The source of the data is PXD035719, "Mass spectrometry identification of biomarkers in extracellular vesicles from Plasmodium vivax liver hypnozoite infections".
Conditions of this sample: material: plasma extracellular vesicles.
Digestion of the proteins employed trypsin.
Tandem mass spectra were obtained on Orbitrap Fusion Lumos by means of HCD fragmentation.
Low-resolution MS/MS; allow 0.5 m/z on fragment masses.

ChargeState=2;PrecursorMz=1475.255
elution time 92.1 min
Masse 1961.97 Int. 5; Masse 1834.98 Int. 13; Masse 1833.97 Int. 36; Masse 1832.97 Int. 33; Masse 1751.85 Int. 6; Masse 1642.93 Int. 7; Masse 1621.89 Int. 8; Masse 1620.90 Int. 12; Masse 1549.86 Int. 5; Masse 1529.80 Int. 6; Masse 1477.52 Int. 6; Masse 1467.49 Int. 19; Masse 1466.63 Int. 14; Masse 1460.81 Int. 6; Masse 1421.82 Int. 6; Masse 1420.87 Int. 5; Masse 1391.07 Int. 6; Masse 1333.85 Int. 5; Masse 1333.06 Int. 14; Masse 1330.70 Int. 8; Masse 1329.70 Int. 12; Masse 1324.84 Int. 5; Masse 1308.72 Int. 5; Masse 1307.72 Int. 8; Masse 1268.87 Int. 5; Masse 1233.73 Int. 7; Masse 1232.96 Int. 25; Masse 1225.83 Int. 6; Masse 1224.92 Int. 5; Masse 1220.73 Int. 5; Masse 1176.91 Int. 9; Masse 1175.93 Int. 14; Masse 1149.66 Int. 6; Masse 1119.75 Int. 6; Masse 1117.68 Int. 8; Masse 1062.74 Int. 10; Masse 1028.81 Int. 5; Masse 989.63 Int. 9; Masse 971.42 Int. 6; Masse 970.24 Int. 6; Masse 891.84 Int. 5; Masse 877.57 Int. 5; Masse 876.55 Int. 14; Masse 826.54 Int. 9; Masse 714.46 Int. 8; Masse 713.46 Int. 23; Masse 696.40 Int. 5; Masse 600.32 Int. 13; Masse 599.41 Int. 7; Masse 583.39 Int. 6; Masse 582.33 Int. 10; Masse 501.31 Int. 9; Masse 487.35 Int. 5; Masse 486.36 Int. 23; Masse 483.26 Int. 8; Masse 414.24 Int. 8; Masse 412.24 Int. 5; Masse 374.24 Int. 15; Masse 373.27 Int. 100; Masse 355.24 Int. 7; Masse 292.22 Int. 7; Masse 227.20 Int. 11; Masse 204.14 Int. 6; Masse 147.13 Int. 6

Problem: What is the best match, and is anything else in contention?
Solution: AVDQSVLLM[Dioxidation]KPDAELSASSVYNLLPEK
How sure: probable, 90%
Runners-up: none found

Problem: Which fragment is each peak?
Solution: {"147.13": "y1", "373.27": "y3", "486.36": "y4", "599.41": "y5", "876.55": "y7", "1149.66": "y10", "1220.73": "y11", "1307.72": "y12", "1420.87": "y13", "1549.86": "y14", "1620.90": "y15", "1832.97": "y17", "1175.93": "y21^2+", "1268.87": "y23^2+", "1333.06": "y24^2+", "414.24": "b4", "501.31": "b5", "600.32": "b6", "826.54": "b8", "989.63": "b9", "1117.68": "b10", "1329.70": "b12", "1529.80": "b14", "1642.93": "b15", "1232.96": "b23^2+", "355.24": "y3-H2O", "483.26": "b5-H2O", "582.33": "b6-H2O", "696.40": "b7-NH3", "713.46": "b7 or y6", "1062.74": "y9 or y19^2+", "1466.63": "precursor-H2O^2+", "374.24": "y3 M+1", "487.35": "y4 M+1", "877.57": "y7 M+1", "1308.72": "y12 M+1", "1330.70": "b12 M+1", "1621.89": "y15 M+1", "1833.97": "y17 M+1"}

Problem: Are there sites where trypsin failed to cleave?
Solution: None.

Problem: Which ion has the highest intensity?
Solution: That peak, m/z 373.27, is y3: the last 3 residues (PEK), charge 1+.

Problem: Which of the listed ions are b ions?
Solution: b4, b5, b6, b8, b9, b10, b12, b14, b15 and b23.

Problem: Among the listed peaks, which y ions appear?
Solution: y1, y3, y4, y5, y7, y10, y11, y12, y13, y14, y15, y17, y21, y23 and y24.